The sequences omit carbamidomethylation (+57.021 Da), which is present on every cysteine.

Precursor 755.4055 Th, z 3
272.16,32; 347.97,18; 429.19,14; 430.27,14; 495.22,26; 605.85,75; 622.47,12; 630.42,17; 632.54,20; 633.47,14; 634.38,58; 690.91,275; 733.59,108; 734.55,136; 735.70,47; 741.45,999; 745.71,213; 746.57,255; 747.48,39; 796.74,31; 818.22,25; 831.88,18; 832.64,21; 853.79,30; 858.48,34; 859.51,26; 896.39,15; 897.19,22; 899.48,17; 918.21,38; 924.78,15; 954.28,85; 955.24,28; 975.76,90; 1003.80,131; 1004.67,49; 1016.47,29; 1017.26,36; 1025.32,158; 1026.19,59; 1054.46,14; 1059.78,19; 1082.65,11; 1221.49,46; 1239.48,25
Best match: unknown
Measured neutral mass: 2263.195 Da

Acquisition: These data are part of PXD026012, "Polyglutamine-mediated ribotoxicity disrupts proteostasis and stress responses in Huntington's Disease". Species in the dataset: Homo sapiens and Mus musculus. The sample: method: CID, ion trap MS/MS peak list (MaxQuant). The protein sample was treated with trypsin for digestion. Expect fragment mass errors of up to 0.5 m/z.